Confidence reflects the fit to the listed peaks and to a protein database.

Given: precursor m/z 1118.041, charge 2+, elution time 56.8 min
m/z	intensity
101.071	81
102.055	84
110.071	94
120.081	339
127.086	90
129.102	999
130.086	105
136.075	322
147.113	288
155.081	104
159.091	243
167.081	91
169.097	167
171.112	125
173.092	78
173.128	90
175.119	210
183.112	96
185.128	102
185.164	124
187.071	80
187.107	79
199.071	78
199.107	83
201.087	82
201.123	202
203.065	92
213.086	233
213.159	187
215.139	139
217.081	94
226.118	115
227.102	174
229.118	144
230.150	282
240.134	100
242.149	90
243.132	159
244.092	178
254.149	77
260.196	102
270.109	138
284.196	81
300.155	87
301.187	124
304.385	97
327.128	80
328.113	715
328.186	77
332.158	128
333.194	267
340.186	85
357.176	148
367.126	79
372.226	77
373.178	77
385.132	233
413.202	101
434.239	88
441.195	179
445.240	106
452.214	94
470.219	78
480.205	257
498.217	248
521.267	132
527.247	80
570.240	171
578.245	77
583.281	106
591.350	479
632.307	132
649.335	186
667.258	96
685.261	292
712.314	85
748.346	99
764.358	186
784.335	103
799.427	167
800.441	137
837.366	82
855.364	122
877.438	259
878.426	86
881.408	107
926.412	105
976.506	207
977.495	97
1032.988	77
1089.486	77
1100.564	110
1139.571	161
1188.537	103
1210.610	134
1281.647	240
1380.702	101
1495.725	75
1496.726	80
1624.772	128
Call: no peptide assigned

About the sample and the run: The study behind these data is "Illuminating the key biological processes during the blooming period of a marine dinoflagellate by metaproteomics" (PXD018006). The specimen is from Prorocentrum donghaiense. Trypsin digestion, Strata-X C18 desalting, high-pH reversed-phase fractionation into 10 fractions, each analysed twice by nano-LC-MS/MS on a Q Exactive HF, data-dependent top-30 acquisition, label-free. Sample details: material: cells (field phytoplankton); setting: coastal sea, dinoflagellate bloom area; extract: tryptic peptides, high-pH reversed-phase fraction. enzyme=trypsin. Precursors were fragmented using HCD; instrument: Q Exactive HF.